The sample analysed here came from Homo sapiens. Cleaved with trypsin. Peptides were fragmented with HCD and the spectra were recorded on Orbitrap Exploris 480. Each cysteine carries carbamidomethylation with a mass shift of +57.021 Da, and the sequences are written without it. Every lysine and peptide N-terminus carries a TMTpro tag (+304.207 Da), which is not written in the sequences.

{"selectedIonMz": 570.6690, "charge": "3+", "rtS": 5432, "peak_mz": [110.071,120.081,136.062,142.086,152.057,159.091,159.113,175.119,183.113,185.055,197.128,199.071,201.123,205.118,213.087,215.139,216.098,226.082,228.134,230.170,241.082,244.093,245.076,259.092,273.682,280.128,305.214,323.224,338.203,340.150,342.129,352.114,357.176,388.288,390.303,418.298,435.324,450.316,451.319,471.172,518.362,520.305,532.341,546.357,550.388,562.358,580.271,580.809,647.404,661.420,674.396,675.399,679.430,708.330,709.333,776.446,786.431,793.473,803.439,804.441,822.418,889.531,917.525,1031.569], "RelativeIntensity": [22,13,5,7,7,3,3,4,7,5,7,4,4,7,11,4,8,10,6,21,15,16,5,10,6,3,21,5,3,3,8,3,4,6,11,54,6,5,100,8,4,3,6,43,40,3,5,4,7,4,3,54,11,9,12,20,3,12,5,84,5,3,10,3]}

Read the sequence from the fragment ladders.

Precursor m/z 570.6690 at 3+ works out to 1708.985 Da neutral mass.

y ladder from the C-terminus, baseline water + proton = 19.018:
y1 451.319: +432.301 = K(+304.21)
y2 550.388: +99.069 = V
y3 679.430: +129.042 = E
y4 793.473: +114.043 = N
Step from the last y ion to MH+: 916.52 = an open gap

b ions in order from the N-terminus, measured from a proton (1.007):
b1 418.298: +417.291 = L/I with the terminal +304.21
b2 546.357: +128.059 = Q
b3 675.399: +129.042 = E
b4 804.441: +129.042 = E
b5 917.525: +113.084 = L/I
b6 1031.569: +114.044 = N
(MH+ - H2O) less the final b ion: 660.41 = an open gap

The peptide matched here is LQEEINEVK; its mass is calculated as 1708.986 Da. The masses do not tell L from I, so that choice is not read from the ladders.

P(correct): 0.99
Matched peaks: 216.098 internal NE-CO; 226.082 internal NE-H2O; 228.134 internal IN; 241.082 internal EE-H2O; 244.093 internal NE; 259.092 internal EE; 305.214 cleaved tag; 357.176 internal EIN; 390.303 a1; 418.298 b1; 451.319 y1; 518.362 a2; 546.357 b2; 550.388 y2; 647.404 a3; 661.420 y3-H2O; 675.399 b3; 679.430 y3; 776.446 y4-NH3; 786.431 b4-H2O; 793.473 y4; 804.441 b4; 889.531 y5-NH3; 917.525 b5; 1031.569 b6